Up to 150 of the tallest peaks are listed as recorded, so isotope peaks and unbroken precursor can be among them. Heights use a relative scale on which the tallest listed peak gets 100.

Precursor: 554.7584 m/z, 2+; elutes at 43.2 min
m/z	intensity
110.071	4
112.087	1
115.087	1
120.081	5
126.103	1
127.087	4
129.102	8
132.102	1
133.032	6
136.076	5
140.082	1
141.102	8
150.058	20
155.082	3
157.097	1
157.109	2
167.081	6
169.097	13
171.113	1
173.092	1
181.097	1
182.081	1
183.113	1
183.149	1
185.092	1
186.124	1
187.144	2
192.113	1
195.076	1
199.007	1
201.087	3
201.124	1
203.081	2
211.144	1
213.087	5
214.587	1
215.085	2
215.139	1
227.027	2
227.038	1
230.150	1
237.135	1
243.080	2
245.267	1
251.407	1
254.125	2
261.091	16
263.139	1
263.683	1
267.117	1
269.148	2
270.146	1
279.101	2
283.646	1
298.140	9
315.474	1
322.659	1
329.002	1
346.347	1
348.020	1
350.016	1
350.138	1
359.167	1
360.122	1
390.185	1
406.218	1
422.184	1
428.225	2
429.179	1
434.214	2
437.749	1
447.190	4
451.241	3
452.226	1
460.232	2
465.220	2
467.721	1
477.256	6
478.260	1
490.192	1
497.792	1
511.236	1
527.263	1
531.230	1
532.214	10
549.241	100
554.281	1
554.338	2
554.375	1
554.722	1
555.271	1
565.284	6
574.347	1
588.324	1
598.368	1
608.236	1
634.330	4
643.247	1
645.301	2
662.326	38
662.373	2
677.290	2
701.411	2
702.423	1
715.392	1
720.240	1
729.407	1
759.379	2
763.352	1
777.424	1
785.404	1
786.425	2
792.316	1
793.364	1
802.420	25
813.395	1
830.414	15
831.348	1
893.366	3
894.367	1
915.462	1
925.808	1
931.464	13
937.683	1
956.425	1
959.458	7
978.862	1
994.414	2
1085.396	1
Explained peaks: 112.087: imm. R-NH3 | 136.076: imm. Y | 141.102: int. PA-CO | 150.058: y1 | 169.097: int. PA | 173.092: int. AE-CO | 183.149: int. IP-CO | 201.087: int. AE | 211.144: int. IP | 254.125: b2-NH3 | 261.091: y2-H2O | 279.101: y2 | 298.140: int. PAE | 322.659: b5-H2O 2+ | 350.138: y3 | 406.218: a3 | 429.179: y4-H2O | 434.214: b3 | 447.190: y4 | 531.230: b4-H2O | 532.214: b4-NH3 | 549.241: b4 | 634.330: a5 | 645.301: b5-NH3 | 662.326: b5 | 759.379: b6 | 802.420: a7 | 813.395: b7-NH3 | 830.414: b7 | 931.464: a8 | 959.458: b8
First choice: RNYDIPAEM
ID confidence: 0.99
Modifications: none | Molecular formula: C47H73N13O16S | Mass error: +0.3 ppm | Intensity explained: 69% | Backbone bonds with an ion: 6 of 8 | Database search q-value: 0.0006 | Protein: Chloride intracellular channel protein 5 (CLIC5, Q9NZA1) | Taxon: Homo sapiens | Neutral mass: 1107.502 Da

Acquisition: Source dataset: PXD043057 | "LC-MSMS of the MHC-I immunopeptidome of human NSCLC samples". Origin (species): Homo sapiens. The sample: material: lung tumor tissue; clinical group: non-small cell lung carcinoma; extract: MHC class I immunoprecipitation (W6/32), eluted peptides. No protease step here; the peptides were measured undigested. Spectra were acquired on orbitrap.